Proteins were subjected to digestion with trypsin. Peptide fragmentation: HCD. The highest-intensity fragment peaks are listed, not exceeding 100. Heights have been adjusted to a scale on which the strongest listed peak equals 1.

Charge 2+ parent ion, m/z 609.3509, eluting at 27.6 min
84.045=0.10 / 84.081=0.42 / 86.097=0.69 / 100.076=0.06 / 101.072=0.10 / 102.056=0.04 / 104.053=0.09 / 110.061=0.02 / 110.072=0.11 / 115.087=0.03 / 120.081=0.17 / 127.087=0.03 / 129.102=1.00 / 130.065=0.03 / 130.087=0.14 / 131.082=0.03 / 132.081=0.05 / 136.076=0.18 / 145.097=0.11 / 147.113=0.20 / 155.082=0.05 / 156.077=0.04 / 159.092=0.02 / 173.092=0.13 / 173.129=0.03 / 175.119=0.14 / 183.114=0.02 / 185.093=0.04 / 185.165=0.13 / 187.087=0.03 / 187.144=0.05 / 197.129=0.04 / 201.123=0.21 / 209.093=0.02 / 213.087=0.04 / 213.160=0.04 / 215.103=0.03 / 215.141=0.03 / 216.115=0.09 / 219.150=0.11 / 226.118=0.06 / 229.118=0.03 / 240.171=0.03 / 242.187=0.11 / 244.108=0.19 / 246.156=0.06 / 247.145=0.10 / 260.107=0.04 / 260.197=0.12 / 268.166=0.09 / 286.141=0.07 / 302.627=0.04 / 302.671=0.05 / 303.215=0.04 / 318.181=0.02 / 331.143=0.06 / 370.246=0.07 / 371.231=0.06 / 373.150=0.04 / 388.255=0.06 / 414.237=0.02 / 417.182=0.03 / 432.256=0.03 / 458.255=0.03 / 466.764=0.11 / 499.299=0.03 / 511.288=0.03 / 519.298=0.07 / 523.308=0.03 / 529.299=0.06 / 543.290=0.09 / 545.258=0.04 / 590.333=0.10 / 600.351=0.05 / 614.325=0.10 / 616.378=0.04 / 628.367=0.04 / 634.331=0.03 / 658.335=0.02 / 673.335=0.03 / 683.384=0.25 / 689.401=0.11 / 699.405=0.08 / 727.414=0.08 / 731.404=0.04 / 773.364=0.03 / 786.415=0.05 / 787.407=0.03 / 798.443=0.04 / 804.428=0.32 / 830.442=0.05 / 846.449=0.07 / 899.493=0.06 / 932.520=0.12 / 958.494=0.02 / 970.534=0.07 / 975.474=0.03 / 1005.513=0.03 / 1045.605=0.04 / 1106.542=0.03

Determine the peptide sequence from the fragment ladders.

The precursor sits at m/z 609.3509 with charge 2+, so the neutral mass is 1216.687 Da.

The y ladder begins at 19.018 (water plus a proton) and is read from the C-terminus:
y1 147.113: +128.095 = K
y2 260.197: +113.084 = L/I
y3 388.255: +128.058 = Q
y4 519.298: +131.043 = M
y5 590.333: +71.035 = A
y6 689.401: +99.068 = V
y7 804.428: +115.027 = D
y8 932.520: +128.092 = K
y9 1045.605: +113.085 = L/I
MH+ - last y ion: 172.09 = possibly A + T (order not shown)

b ions: N-terminus first, starting mass one proton (1.007):
b2 173.092: +172.085 = possibly A + T (order not shown)
b? 529.299: +356.207 = an unresolved gap
b? 628.367: +99.068 = V
b? 699.405: +71.038 = A
b? 830.442: +131.037 = M
b? 958.494: +128.052 = Q
What remains between the final b ion and the whole peptide (MH+, less water)? 241.19 = possibly K + L/I (order not shown)

The steps fix [gap 172.085]LKDVAMQLK, where a mass stands for residues that they leave open. L is written for L/I.

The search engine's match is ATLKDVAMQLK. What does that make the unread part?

AT weighs 172.085, for the gap of 172.085.
Total: 1216.685 Da calculated, 1216.687 Da from the precursor.

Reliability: 99%
Peaks accounted for: 129.102 is y(1)-H2O, 86.097 is L/I immonium, 84.081 is K-NH3 immonium, 804.428 is y(7), 147.113 is y(1), 130.087 is y(1)-NH3, 173.092 is b(2), 260.197 is y(2), 932.520 is y(8), 689.401 is y(6), 145.097 is a(2), 242.187 is y(2)-H2O, 466.764 is y(8)^2, 84.045 is Q-NH3 immonium, 101.072 is Q immonium, 590.333 is y(5), 268.166 is b(3)-H2O, 104.053 is M immonium, 699.405 is b(7), 519.298 is y(4), 286.141 is internal DVA, 370.246 is y(3)-H2O, 331.143 is internal AMQ, 388.255 is y(3), 529.299 is b(5), 371.231 is y(3)-NH3, 830.442 is b(8), 786.415 is y(7)-H2O, 155.082 is b(2)-H2O, 600.351 is p-H2O^2, 1045.605 is y(9), 628.367 is b(6), 523.308 is y(9)^2, 511.288 is b(5)-H2O, 417.182 is internal DVAM, 458.255 is y(8)-NH3^2, 787.407 is y(7)-NH3, 958.494 is b(9), 414.237 is internal KDVA